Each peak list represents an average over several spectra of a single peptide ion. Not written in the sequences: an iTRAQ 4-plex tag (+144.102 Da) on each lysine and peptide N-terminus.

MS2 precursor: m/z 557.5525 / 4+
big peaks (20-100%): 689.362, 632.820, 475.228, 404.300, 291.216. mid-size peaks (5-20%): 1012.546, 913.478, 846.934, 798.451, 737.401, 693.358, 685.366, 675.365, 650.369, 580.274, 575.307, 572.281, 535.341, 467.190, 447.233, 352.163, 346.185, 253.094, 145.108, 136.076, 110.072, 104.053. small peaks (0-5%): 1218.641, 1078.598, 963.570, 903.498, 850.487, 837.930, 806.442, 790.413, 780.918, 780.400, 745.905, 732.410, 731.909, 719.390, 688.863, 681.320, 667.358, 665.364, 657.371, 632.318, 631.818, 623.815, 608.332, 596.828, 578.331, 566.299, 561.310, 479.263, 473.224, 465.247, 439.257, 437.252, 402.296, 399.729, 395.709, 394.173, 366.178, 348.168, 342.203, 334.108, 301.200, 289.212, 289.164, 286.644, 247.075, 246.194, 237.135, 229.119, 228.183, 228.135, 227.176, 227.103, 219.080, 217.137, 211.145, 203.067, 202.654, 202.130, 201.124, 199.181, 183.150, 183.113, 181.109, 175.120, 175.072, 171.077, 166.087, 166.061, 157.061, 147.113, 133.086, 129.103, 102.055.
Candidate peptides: {"GSGEPLIDVHDLISDMIK": "99%"}
Calculated mass: 2226.1810 Da
Matched intensity: 82%
Residues the ladder does not order: none
Fragment matches: 291.22 is y1; 632.82 is b11++; 475.23 is b4; 404.30 is y2; 689.36 is b12++; 913.48 is b8; 685.37 is b6; 110.07 is imm H; 535.34 is y3; 253.09 is int HD; 104.05 is imm M; 737.40 is y5; 352.16 is int DVH; 572.28 is b5; 1012.55 is b9; 467.19 is int DVHD; 346.19 is b3; 846.93 is b15++; 575.31 is b10++; 650.37 is y4; 447.23 is a4; 798.45 is b7; 145.11 is cleaved tag; 366.18 is int HDL; 465.25 is int IDVH; 657.37 is a6; 745.91 is b13++; 229.12 is int ID; 183.15 is int PL-CO; 439.26 is int PLID; 219.08 is int DM-CO; 237.14 is int VH; 623.82 is b11-H2O++; 201.12 is int IS; 837.93 is b15-H2O++; 203.07 is int SD; 102.06 is imm E; 211.15 is int PL; 289.16 is b2; 1078.60 is y8; 850.49 is y6; 608.33 is y9++; 199.18 is int LI-CO; 479.26 is int HDLI; 202.13 is b1; 202.65 is y2++; 719.39 is y5-H2O; 227.18 is int LI; 963.57 is y7; 334.11 is int SDM; 342.20 is int LID; 247.08 is int DM; 175.07 is int SD-CO; 227.10 is int EP; 183.11 is int IS-H2O; 667.36 is b6-H2O; 566.30 is b10-H2O++

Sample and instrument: The sample was sourced from Plasmodium falciparum. These are HCD spectra.